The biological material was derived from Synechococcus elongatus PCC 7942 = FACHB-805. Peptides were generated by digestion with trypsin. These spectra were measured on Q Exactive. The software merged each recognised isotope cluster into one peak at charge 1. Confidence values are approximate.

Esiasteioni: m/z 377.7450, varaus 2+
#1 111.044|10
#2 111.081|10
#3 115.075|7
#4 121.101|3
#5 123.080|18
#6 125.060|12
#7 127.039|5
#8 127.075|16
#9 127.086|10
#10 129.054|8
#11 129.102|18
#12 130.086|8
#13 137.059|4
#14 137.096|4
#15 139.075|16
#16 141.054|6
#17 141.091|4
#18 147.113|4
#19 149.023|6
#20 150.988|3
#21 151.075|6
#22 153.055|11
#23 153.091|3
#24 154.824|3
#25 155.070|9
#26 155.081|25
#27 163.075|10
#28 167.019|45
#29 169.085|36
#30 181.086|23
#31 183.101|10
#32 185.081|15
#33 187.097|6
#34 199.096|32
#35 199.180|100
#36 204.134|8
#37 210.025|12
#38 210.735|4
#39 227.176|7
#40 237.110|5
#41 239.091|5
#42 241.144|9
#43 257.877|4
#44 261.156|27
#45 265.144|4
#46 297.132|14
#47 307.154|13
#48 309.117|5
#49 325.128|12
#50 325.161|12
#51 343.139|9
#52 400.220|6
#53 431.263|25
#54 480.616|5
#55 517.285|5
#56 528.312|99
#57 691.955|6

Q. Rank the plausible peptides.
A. LIPGLGGK [strong, 95%]

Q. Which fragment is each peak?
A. 129.102 y1-H2O, 130.086 y1-NH3, 147.113 y1, 199.180 a2, 204.134 y2, 227.176 b2, 261.156 y3, 431.263 y5, 528.312 y6

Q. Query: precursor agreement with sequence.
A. From the calculated m/z, 377.7447, an error of +0.8 ppm follows.

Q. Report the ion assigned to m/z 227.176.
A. Assignment for m/z 227.176: b2, i.e. the first 2 residues (LI), charge 1+.

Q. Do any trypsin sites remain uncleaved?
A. Missed cleavages: none.

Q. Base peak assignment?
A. The signal at m/z 199.180 is annotated a2: the first 2 residues (LI), charge 1+, minus CO.